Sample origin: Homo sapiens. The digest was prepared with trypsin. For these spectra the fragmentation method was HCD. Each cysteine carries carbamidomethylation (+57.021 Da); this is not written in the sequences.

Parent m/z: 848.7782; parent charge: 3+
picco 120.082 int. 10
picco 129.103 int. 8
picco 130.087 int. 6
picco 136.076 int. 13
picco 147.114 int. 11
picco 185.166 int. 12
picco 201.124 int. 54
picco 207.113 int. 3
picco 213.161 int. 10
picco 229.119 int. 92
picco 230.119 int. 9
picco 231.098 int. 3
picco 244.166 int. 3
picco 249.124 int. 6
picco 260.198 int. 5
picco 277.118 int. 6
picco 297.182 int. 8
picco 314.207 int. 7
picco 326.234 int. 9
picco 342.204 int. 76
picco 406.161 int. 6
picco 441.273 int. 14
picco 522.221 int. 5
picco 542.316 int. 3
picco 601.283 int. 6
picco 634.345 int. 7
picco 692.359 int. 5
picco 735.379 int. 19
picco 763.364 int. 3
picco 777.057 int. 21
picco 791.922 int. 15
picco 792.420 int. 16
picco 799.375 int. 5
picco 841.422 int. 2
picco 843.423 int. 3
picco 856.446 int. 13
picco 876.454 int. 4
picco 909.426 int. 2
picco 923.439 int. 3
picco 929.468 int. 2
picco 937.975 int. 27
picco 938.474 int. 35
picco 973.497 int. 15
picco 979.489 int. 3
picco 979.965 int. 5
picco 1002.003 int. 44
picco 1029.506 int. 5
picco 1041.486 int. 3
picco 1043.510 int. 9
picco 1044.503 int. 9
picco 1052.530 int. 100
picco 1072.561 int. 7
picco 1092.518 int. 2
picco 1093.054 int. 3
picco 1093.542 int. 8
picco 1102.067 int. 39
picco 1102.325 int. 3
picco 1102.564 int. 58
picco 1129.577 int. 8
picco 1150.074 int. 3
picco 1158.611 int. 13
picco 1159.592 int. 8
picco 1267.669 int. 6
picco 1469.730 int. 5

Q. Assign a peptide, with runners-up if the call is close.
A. DLLVTGAYEISDQSGGAGGLRSHLK (99%)

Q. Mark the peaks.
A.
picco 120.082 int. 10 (none)
picco 129.103 int. 8 (y1-18)
picco 130.087 int. 6 (y1-17)
picco 136.076 int. 13 (imm. Y)
picco 147.114 int. 11 (y1)
picco 185.166 int. 12 (int LV-28)
picco 201.124 int. 54 (a2)
picco 207.113 int. 3 (none)
picco 213.161 int. 10 (int LV)
picco 229.119 int. 92 (b2)
picco 230.119 int. 9 (none)
picco 231.098 int. 3 (none)
picco 244.166 int. 3 (none)
picco 249.124 int. 6 (none)
picco 260.198 int. 5 (y2)
picco 277.118 int. 6 (none)
picco 297.182 int. 8 (none)
picco 314.207 int. 7 (a3)
picco 326.234 int. 9 (none)
picco 342.204 int. 76 (b3)
picco 406.161 int. 6 (none)
picco 441.273 int. 14 (b4)
picco 522.221 int. 5 (none)
picco 542.316 int. 3 (b5)
picco 601.283 int. 6 (none)
picco 634.345 int. 7 (y13^2+)
picco 692.359 int. 5 (none)
picco 735.379 int. 19 (y15^2+)
picco 763.364 int. 3 (none)
picco 777.057 int. 21 (none)
picco 791.922 int. 15 (y16^2+)
picco 792.420 int. 16 (y16^2+ M+1)
picco 799.375 int. 5 (none)
picco 841.422 int. 2 (none)
picco 843.423 int. 3 (none)
picco 856.446 int. 13 (y17^2+)
picco 876.454 int. 4 (none)
picco 909.426 int. 2 (none)
picco 923.439 int. 3 (none)
picco 929.468 int. 2 (y18-17^2+)
picco 937.975 int. 27 (y18^2+)
picco 938.474 int. 35 (y18^2+ M+1)
picco 973.497 int. 15 (y19^2+)
picco 979.489 int. 3 (none)
picco 979.965 int. 5 (none)
picco 1002.003 int. 44 (y20^2+)
picco 1029.506 int. 5 (none)
picco 1041.486 int. 3 (none)
picco 1043.510 int. 9 (none)
picco 1044.503 int. 9 (none)
picco 1052.530 int. 100 (y21^2+)
picco 1072.561 int. 7 (none)
picco 1092.518 int. 2 (none)
picco 1093.054 int. 3 (y22-18^2+)
picco 1093.542 int. 8 (y22-17^2+)
picco 1102.067 int. 39 (y22^2+)
picco 1102.325 int. 3 (none)
picco 1102.564 int. 58 (y22^2+ M+1)
picco 1129.577 int. 8 (none)
picco 1150.074 int. 3 (none)
picco 1158.611 int. 13 (y23^2+)
picco 1159.592 int. 8 (none)
picco 1267.669 int. 6 (none)
picco 1469.730 int. 5 (none)

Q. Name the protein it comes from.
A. Transmembrane emp24 domain-containing protein 10 (TMED10, P49755), residues 51 to 75.

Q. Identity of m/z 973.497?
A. Identity of m/z 973.497: y19^2+ - the last 19 residues (AYEISDQSGGAGGLRSHLK), charge 2+.

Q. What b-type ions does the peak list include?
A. b2, b3, b4 and b5.

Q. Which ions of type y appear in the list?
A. y1, y2, y13, y15, y16, y17, y18, y19, y20, y21, y22 and y23.